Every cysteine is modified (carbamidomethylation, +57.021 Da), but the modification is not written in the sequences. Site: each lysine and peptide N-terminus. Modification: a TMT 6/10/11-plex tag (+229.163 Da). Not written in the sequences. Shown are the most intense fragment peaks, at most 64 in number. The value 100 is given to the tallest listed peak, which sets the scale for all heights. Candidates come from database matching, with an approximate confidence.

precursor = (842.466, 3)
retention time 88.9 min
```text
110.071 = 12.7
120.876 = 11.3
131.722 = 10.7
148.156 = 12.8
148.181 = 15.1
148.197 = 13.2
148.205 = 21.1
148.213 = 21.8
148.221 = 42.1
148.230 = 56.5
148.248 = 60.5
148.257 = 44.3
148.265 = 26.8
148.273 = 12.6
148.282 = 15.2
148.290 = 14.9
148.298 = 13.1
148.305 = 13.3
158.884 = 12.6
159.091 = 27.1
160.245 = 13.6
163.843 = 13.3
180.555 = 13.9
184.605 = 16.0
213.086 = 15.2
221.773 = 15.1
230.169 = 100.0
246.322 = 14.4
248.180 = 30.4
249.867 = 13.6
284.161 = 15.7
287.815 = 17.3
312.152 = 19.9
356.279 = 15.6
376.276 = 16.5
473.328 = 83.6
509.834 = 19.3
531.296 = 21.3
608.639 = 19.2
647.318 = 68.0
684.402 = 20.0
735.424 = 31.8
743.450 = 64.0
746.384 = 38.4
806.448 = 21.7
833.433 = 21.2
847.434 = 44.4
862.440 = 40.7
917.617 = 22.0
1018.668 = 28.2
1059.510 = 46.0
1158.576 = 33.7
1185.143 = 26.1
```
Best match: SQSDVTPDVWYTSKPK
Posterior probability: 0.99
Other candidates: none in contention
Modifications: only the fixed ones
Bonds covered: 9 of 15
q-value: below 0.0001
Observed mass: 2524.376 Da
Fragment ions:
376.28  y1
473.33  y2
917.62  y4
1018.67  y5
509.83  y5^2
684.40  y7^2
647.32  b4
746.38  b5
847.43  b6
1059.51  b8
1158.58  b9
312.15  int(PDV)
159.09  imm W
230.17  cleaved tag

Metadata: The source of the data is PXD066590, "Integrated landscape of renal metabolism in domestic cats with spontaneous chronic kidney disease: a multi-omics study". The sample was obtained from Felis catus. Digested with trypsin. Spectrometer: Orbitrap Fusion Lumos.